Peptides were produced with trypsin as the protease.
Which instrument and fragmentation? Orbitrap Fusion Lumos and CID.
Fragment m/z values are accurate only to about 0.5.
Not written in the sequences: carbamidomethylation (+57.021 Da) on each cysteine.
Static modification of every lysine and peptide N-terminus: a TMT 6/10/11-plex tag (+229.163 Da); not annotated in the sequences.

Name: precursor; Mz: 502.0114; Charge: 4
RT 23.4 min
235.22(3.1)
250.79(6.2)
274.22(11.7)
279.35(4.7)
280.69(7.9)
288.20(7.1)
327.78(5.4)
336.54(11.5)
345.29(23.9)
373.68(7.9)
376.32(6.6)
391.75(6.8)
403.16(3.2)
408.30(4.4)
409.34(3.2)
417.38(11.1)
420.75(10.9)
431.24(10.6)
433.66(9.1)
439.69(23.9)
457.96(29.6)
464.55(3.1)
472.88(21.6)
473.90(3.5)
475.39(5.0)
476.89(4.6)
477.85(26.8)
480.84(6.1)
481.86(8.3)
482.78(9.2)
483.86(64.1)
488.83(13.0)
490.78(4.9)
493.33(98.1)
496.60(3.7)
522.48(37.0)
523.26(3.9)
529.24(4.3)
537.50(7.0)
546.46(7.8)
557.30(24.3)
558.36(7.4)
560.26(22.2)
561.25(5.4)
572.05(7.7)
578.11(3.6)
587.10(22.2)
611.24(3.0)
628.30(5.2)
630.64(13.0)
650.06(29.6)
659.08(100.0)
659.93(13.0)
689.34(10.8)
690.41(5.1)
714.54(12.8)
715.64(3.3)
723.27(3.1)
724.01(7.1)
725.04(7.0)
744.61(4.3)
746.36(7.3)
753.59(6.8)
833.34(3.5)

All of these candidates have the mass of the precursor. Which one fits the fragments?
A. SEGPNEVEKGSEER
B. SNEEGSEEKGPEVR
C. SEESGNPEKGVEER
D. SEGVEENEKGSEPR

Result: B, SNEEGSEEKGPEVR. Matched b and y fragment ions: 3 for A, 22 for B, 7 for C and 0 for D.

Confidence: near certain
Annotated peaks:
274.22,y2
345.29,b4(2+)
417.38,b6(2+)
420.75,y9(3+)
431.24,b2
439.69,y10(3+)
457.96,y6(2+)
472.88,b7-18(2+)
481.86,b7(2+)
482.78,y11(3+)
522.48,y7(2+)
557.30,y5
558.36,y5 13C
560.26,b3
561.25,b3 13C
587.10,y8(2+)
630.64,y9(2+)
650.06,y10-18(2+)
659.08,y10(2+)
689.34,b4
690.41,b4 13C
714.54,y11-18(2+)
746.36,b5
833.34,b6